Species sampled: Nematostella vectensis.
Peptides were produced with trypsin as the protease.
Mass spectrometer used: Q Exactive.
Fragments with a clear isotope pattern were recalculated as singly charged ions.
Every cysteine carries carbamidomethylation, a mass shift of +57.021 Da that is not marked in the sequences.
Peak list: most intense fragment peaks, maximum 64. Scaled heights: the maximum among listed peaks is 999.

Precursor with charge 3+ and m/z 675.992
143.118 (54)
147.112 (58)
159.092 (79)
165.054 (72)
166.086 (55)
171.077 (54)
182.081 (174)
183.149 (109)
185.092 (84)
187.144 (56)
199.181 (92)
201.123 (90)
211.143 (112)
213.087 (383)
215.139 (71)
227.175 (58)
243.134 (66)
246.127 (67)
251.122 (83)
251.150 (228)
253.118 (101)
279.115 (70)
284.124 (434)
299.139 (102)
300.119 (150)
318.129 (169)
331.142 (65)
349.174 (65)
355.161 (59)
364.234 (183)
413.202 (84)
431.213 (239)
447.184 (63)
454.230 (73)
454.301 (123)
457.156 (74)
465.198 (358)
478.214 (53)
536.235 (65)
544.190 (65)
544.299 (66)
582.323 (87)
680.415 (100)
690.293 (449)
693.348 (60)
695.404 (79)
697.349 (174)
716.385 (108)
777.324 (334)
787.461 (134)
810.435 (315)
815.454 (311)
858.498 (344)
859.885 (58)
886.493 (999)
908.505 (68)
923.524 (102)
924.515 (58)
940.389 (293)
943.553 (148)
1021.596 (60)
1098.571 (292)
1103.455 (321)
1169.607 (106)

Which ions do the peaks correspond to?
y1 +K 147.112 | y3 +DS 349.174 | y4 +E 478.214 | y6 +PD 690.293 | y7 +S 777.324 | y8 +Y 940.389 | y9 +Y 1103.455 | b6 697.349 | b7 +L 810.435 | b8 +L 923.524 | y3-H2O^2 166.086 | a2 201.123 | SPD internal 300.119 | PENL internal 454.230 | PDED internal 457.156 | PDEDS internal 544.190

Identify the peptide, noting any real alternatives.
DLKPENLLYYSPDEDSK
Certainty: firm, 99%

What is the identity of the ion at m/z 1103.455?
The signal at m/z 1103.455 corresponds to y9, namely the last 9 residues (YYSPDEDSK), charge 1+.

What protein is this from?
Protein kinase domain-containing protein (NEMVEDRAFT_v1g120257, A7SJ85), residues 138 to 154.